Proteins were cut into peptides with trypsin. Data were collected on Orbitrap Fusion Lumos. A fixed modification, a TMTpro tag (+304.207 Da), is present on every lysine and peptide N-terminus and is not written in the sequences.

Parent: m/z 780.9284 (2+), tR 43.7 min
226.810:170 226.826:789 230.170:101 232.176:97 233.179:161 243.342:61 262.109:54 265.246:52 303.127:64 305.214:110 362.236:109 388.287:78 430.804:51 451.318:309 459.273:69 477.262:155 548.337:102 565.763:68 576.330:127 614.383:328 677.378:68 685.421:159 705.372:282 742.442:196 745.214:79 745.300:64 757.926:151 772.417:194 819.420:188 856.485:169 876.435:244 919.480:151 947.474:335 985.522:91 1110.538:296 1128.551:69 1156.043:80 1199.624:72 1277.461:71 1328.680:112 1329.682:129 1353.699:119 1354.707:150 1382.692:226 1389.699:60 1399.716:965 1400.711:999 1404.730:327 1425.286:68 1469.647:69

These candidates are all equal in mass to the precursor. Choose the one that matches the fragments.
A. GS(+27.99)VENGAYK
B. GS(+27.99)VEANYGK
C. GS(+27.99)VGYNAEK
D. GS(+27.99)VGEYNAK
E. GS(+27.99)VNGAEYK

GS(+27.99)VENGAYK, listed as A. A count of matched b and y ions gives 15 for A, 9 for B, 7 for C, 7 for D and 9 for E.

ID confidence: highly likely
Assignments:
intact tag 305.21
b1 362.24
y1 451.32
b2 477.26
a3 548.34
b3 576.33
y2 614.38
a4 677.38
y3 685.42
b4 705.37
y4 742.44
parent-NH3²⁺ 772.42
b5 819.42
y5 856.49
b6 876.44
a7 919.48
b7 947.47
y6 985.52
b8 1110.54
y8 1199.62